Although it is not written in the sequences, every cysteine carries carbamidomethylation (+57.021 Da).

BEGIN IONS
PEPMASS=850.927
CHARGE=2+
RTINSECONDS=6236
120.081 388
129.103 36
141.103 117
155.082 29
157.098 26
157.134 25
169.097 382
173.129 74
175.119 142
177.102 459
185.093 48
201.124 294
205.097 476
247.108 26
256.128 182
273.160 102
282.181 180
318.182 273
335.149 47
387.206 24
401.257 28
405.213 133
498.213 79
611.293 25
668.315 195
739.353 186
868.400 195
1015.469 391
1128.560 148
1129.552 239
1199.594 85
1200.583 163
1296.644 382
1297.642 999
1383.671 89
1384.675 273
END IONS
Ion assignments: 175.12 [y1 +R] | 335.15 [y2 +C] | 498.21 [y3 +Y] | 611.29 [y4 +L] | 668.32 [y5 +G] | 739.35 [y6 +A] | 868.40 [y7 +E] | 1015.47 [y8 +F] | 1128.56 [y9 +L] | 1199.59 [y10 +A] | 1296.64 [y11 +P] | 1383.67 [y12 +S] | 205.10 [b2 +GF] | 318.18 [b3 +L] | 405.21 [b4 +S] | 387.21 [b4-18] | 177.10 [a2] | 141.10 [internal PA-28] | 157.10 [internal SP-28] | 169.10 [internal PA] | 173.13 [internal LS-28] | 185.09 [internal SP] | 201.12 [internal LS] | 256.13 [internal SPA] | 282.18 [internal PAL] | 120.08 [immonium F]
Putative peptide: GFLSPALFEAGLYCR - 99%
Monoisotopic mass: 1699.8392 Da; Intensity explained: 72%; Cleavages seen: 13 of 14; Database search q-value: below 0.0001; Order not fixed by the main ion series: G1-F2

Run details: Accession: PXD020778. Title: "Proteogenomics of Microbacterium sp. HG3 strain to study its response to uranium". Source organism: Microbacterium sp. Protease used: trypsin. The mass spectrometer used for acquisition was Q Exactive HF.